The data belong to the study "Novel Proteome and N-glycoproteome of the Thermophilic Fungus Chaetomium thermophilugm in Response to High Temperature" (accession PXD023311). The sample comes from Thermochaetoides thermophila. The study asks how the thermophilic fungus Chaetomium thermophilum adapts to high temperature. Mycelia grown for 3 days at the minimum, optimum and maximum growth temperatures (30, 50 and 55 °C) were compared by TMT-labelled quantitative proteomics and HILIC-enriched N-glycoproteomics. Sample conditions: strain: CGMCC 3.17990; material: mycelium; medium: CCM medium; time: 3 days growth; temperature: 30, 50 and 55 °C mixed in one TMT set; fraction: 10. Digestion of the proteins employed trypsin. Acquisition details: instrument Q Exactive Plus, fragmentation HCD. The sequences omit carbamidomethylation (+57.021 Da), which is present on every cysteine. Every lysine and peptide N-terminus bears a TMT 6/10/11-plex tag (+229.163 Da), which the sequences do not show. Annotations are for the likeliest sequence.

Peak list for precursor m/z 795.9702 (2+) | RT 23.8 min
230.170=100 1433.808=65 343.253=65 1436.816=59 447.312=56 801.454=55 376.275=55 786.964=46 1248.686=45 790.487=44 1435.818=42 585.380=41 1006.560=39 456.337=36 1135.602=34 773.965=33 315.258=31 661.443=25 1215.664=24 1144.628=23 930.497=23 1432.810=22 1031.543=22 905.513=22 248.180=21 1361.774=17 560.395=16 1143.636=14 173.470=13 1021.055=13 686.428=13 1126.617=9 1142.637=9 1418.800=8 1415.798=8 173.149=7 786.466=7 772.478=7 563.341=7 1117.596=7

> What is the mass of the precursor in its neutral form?
A neutral mass of 1589.926 Da follows from (m/z − 1.00728) × 2.

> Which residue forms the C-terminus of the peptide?
Lysine, i.e. K.

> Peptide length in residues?
Length: 10 residues.

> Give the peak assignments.
376.275: y1 +K, 447.312: y2 +A, 560.395: y3 +L, 661.443: y4 +T, 790.487: y5 +E, 905.513: y6 +D, 1006.560: y7 +T, 1135.602: y8 +E, 1248.686: y9 +L, 343.253: b1 +L, 456.337: b2 +L, 585.380: b3 +E, 686.428: b4 +T, 801.454: b5 +D, 930.497: b6 +E, 1031.543: b7 +T, 1144.628: b8 +L, 1215.664: b9 +A, 772.478: y5-H2O, 1117.596: y8-H2O, 1126.617: b8-H2O, 315.258: a1, 786.964: prec-H2O++, 230.170: cleaved tag

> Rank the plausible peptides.
#1 LLETDETLAK, firm

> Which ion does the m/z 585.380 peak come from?
m/z 585.380 represents b3, namely the first 3 residues (LLE), charge 1+.

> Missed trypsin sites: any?
Zero.